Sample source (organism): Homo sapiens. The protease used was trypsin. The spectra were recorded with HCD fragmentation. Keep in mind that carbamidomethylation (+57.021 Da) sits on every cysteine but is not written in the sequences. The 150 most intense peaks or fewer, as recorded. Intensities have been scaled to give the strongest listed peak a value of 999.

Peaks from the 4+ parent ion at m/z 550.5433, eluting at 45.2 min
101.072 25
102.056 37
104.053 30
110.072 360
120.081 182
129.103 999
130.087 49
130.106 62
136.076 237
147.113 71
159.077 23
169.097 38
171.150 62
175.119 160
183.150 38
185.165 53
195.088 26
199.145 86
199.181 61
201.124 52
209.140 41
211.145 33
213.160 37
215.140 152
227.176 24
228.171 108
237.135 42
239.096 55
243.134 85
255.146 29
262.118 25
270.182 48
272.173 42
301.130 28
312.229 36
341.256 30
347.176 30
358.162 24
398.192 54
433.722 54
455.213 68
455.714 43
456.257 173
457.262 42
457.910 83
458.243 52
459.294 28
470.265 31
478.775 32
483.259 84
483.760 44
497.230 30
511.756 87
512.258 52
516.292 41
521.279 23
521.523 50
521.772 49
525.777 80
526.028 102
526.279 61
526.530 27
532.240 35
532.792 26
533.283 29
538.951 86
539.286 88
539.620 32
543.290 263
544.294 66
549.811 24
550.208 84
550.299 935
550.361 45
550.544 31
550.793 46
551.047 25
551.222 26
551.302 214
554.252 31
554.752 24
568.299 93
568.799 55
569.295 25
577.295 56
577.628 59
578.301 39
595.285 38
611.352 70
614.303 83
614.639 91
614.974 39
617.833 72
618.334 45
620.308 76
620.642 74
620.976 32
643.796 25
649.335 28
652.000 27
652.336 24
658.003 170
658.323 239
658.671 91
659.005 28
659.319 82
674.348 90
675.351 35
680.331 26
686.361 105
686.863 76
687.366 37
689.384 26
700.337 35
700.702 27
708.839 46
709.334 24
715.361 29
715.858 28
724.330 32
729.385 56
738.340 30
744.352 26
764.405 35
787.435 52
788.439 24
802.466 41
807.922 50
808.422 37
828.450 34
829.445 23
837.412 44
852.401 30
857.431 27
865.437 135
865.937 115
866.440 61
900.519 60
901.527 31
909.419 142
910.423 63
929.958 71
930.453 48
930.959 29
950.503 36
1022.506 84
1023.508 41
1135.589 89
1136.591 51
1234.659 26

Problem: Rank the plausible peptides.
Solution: VKLEDSGVHVIIGGHDSPSPR
Assignment confidence: confident

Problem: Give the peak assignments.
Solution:
- imm. E, 102.056
- imm. H, 110.072
- y1, 175.119
- internal VI-CO, 185.165
- internal GH, 195.088
- internal II-CO, 199.181
- internal VH-CO, 209.140
- b2-NH3, 211.145
- internal VI, 213.160
- internal LE-CO, 215.140
- internal II, 227.176
- b2, 228.171
- internal VH, 237.135
- internal LE, 243.134
- y2-NH3, 255.146
- y2, 272.173
- b3, 341.256
- internal LED, 358.162
- y7 2+, 398.192
- y9 2+, 455.213
- y9 2+ 13C, 455.714
- y4, 456.257
- y4 13C, 457.262
- y13 3+, 457.910
- y13 3+ 13C, 458.243
- b9 2+, 483.259
- b9 2+ 13C, 483.760
- y10 2+, 511.756
- y10 2+ 13C, 512.258
- y20 4+, 525.777
- y20 4+ 13C, 526.028
- y20 4+ 13C2, 526.279
- y20 4+ 13C3, 526.530
- b10 2+, 532.792
- y16 3+, 538.951
- y16 3+ 13C, 539.286
- y16 3+ 13C2, 539.620
- y5, 543.290
- y5 13C, 544.294
- p 4+, 550.544
- p 4+ 13C, 550.793
- p 4+ 13C2, 551.047
- y11 2+, 568.299
- y11 2+ 13C, 568.799
- y11 2+ 13C2, 569.295
- y17 3+, 577.295
- y17 3+ 13C, 577.628
- y12 2+, 617.833
- y12 2+ 13C, 618.334
- y18 3+, 620.308
- y18 3+ 13C, 620.642
- y18 3+ 13C2, 620.976
- y19 3+, 658.003
- y6, 658.323
- y13 2+, 686.361
- y13 2+ 13C, 686.863
- y13 2+ 13C2, 687.366
- y20 3+, 700.702
- b7, 729.385
- y15 2+, 764.405
- y16 2+, 807.922
- y16 2+ 13C, 808.422
- b8, 828.450
- y8, 852.401
- y17 2+, 865.437
- y17 2+ 13C, 865.937
- y17 2+ 13C2, 866.440
- y9, 909.419
- y9 13C, 910.423
- y18 2+, 929.958
- y18 2+ 13C, 930.453
- y18 2+ 13C2, 930.959
- y10, 1022.506
- y10 13C, 1023.508
- y11, 1135.589
- y11 13C, 1136.591
- y12, 1234.659